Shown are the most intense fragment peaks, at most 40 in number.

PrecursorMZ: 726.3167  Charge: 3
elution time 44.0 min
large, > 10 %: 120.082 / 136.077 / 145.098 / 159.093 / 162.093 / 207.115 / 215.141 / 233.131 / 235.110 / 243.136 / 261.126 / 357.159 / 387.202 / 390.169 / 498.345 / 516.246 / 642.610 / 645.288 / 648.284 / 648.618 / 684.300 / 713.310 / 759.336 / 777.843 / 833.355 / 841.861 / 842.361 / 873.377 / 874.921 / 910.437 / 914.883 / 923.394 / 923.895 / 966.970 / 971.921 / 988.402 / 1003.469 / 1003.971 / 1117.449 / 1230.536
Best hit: FSPYEWHLEDNNEEPRD
Conf.: near certain
Chemical formula: C96H129N25O34
Calculated monoisotopic mass: 2175.9134 Da
Mass error: +6.8 ppm
Share of listed intensity explained: 81%
Source protein: Glutamate receptor 3 (GRIA3, P42263)
Location: 576-592
Protein's organism: Homo sapiens
Order taken from the database: F1-S2, E5-W6, P15-D17
What each peak is:
* 387.202 = y3
* 207.115 = a2
* 120.082 = immonium F
* 648.618 = y15^3+i
* 971.921 = y15^2
* 648.284 = y15^3
* 233.131 = int PY-CO
* 235.110 = b2
* 1117.449 = y9
* 923.895 = y14^2+i
* 1230.536 = y10
* 873.377 = y7
* 923.394 = y14^2
* 516.246 = y4
* 215.141 = int LE-CO
* 390.169 = int PYE
* 713.310 = int PYEWH
* 645.288 = y5
* 159.093 = immonium W
* 136.077 = immonium Y
* 684.300 = y11^2
* 988.402 = y8
* 759.336 = y6
* 243.136 = int LE
* 842.361 = y13^2+i
* 261.126 = int PY
* 841.861 = y13^2
* 833.355 = y13-NH3^2
* 914.883 = y14-NH3^2

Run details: The sample material stems from Homo sapiens. Fragmentation = HCD.